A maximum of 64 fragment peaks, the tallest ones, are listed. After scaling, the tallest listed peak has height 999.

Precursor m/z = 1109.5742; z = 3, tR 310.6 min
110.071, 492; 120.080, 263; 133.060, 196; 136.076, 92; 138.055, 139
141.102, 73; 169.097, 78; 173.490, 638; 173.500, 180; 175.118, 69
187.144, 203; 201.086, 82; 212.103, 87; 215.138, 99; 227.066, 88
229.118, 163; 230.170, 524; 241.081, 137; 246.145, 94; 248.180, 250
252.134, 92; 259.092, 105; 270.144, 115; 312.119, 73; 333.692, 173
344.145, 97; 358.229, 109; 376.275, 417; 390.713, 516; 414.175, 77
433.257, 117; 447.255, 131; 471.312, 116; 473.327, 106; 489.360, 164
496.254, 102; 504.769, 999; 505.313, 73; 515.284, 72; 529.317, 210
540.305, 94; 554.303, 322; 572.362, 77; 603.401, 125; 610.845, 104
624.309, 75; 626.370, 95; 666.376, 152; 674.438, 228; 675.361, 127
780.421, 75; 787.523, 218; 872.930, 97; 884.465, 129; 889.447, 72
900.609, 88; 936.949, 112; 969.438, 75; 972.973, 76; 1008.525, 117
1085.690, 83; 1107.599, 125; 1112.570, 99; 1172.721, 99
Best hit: [TMT6plex]-AGLTM[Oxidation]NDIDAFEFHEAFSGQILANLK[TMT6plex] - 0.90
Matched intensity: 31% | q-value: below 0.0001 | Neutral mass: 3325.701 Da | Stretches of unproven order: A1-G2, M5-F17, G19-Q20
Matched peaks: 376.275 y(1), 489.360 y(2), 603.401 y(3), 674.438 y(4), 787.523 y(5), 900.609 y(6), 1085.690 y(8), 1172.721 y(9), 358.229 b(2), 471.312 b(3), 572.362 b(4), 884.465 b(7)-64, 344.145 int(DID), 414.175 int(EFH), 110.071 imm. H, 120.080 imm. F, 230.170 tag ion

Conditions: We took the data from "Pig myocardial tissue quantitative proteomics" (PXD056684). The biological source of the sample is Sus scrofa domesticus. The sample: strain: Large White; material: myocardial tissue. Protein cleavage by trypsin. Peptides were fragmented with HCD and the spectra were recorded on Orbitrap Fusion.